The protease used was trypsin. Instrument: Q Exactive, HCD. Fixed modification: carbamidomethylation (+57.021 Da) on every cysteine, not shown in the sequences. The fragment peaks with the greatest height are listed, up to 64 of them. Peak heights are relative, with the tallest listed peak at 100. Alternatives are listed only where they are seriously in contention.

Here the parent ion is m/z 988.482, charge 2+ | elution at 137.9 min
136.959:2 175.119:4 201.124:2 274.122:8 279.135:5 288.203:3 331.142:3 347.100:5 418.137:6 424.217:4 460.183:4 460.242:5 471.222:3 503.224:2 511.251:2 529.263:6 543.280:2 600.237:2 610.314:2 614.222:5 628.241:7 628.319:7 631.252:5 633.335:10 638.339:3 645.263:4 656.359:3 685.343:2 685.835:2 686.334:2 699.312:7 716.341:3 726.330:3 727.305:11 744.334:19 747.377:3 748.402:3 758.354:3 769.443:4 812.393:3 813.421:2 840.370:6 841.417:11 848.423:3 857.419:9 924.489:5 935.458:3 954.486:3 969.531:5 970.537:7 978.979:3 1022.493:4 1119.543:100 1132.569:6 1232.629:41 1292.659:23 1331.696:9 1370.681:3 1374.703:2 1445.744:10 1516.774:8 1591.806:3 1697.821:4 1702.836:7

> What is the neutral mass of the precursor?
The m/z less the proton mass (1.00728), all multiplied by 2, is 1974.949 Da.

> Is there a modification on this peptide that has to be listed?
No reportable modification.

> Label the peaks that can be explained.
y10 = 1119.543, y11 = 1232.629, b7 = 744.334, b7-NH3 = 727.305, y13 = 1445.744, y5 = 633.335, b8 = 857.419, y12 = 1331.696, y14 = 1516.774, b2 = 274.122, b6-NH3 = 628.241, y16 = 1702.836, internal-CGEA = 418.137, y2 = 279.135, internal-CGE = 347.100, b4 = 460.183, b6 = 645.263, y9 = 1022.493, b16 = 1697.821, y8 = 935.458, y6 = 747.377, a7 = 716.341, b7-H2O = 726.330, y7 = 848.423, b3 = 331.142

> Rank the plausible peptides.
* ICGEANVLPSSTNPTRPY [firm]

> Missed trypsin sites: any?
No missed cleavages.

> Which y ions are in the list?
y2, y5, y6, y7, y8, y9, y10, y11, y12, y13, y14 and y16.